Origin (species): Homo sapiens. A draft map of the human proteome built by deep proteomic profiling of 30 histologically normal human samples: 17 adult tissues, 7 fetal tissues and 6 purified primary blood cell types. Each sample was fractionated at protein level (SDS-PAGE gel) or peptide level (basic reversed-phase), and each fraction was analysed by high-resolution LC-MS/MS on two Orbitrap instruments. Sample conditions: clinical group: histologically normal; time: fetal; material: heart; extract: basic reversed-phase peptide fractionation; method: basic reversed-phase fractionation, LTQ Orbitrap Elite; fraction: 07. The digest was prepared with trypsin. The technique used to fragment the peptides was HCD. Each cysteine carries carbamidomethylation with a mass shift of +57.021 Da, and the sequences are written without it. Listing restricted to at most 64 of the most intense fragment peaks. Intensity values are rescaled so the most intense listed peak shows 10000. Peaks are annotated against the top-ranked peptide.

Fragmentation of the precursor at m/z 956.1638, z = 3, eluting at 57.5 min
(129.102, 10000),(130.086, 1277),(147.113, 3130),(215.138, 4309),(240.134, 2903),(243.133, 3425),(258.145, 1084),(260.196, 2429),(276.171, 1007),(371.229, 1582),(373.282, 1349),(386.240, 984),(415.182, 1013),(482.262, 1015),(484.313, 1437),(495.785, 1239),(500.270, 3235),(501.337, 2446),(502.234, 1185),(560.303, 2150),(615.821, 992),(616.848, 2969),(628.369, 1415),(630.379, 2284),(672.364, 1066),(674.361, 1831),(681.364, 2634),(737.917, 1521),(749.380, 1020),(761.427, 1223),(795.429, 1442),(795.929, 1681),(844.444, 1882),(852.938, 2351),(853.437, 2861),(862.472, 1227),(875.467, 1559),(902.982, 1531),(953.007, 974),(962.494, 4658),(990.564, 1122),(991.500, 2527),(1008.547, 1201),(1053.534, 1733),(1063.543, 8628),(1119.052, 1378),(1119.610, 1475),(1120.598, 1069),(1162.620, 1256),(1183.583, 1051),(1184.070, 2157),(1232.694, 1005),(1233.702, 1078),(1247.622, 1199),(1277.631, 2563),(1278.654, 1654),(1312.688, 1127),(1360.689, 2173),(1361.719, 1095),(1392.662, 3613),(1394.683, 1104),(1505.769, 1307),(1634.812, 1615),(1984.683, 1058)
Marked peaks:
y1	147.11
y2	260.20
y3	373.28
y4	501.34
y5	630.38
y6	761.43
y7	875.47
y8	962.49
y9	1063.54
y10	1162.62
y11	1277.63
y12	1392.66
y13	1505.77
y14	1634.81
y22++	1312.69
b2	243.13
b3	371.23
b4	500.27
b5	628.37
b7	844.44
b8	991.50
b9	1119.61
b9++	560.30
b10	1232.69
b10++	616.85
b11	1361.72
b11++	681.36
b12++	737.92
b13++	795.43
b14++	852.94
b16++	953.01
b18++	1053.53
b19++	1119.05
b20++	1183.58
b21++	1247.62
b23++	1360.69
y1-H2O	129.10
y1-NH3	130.09
y4-NH3	484.31
b4-H2O	482.26
b11-H2O++	672.36
a2	215.14
internal EK-H2O	240.13
internal EK	258.15
internal FK	276.17
internal KEK	386.24
internal MEQI	502.23
b13++ M+1	795.93
b14++ M+1	853.44
b10 M+1	1233.70
Best match: LEKEKSEFKLELDDVTSNMEQIIK
Estimated confidence: 0.99
Molecular formula: C125H208N30O44S
Theoretical neutral mass: 2865.4681 Da
Error: +0.5 ppm
Cleavages seen: 21 of 23
Observed mass: 2865.470 Da
Order taken from the database: L1-E2, S6-E7